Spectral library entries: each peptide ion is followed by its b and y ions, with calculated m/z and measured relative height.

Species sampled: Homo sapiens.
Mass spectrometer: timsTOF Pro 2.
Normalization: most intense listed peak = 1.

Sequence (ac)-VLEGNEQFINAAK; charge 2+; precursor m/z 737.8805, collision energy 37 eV
403.230;0.67 [y4] 441.234;0.34 [b4] 516.314;1.00 [y5] 663.382;0.95 [y6] 684.320;0.24 [b6] 791.441;0.55 [y7] 1034.526;0.27 [y9] 1072.531;0.16 [b9] 1091.548;0.72 [y10] 1186.574;0.16 [b10]
1220.591;0.16 [y11] 1257.611;0.38 [b11]

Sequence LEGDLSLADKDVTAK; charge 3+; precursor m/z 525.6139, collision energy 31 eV
319.198;0.39 [y3] 415.182;0.49 [b4] 418.266;0.56 [y4] 480.772;0.58 [y9(2+)] 524.288;0.47 [y10(2+)] 528.266;0.51 [b5] 533.293;1.00 [y5] 580.830;0.09 [y11(2+)] 661.388;0.46 [y6] 666.854;0.99 [y13(2+)]
731.375;0.76 [y14(2+)] 776.415;0.79 [y7] 799.420;0.36 [b8] 847.452;0.78 [y8] 960.536;0.71 [y9] 1042.542;0.24 [b10] 1047.568;0.29 [y10]

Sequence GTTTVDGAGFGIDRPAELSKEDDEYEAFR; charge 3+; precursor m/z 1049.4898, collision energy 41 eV
907.416;0.17 [b10] 1052.021;0.06 [b21(2+)] 1173.469;0.55 [y9] 1192.548;0.55 [b13] 1222.572;1.00 [y21(2+)] 1286.601;0.46 [y23(2+)] 1393.649;0.76 [y25(2+)]

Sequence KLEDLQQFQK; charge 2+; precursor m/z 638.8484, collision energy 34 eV
275.171;0.74 [y2] 371.229;0.63 [b3] 422.240;0.75 [y3] 486.256;1.00 [b4] 550.298;0.74 [y4] 599.340;0.44 [b5] 678.357;0.76 [y5] 727.398;0.58 [b6] 791.441;0.38 [y6] 855.457;0.65 [b7]
906.468;0.65 [y7] 1002.525;0.71 [b8] 1035.510;0.90 [y8] 1130.584;0.67 [b9] 1148.595;0.56 [y9]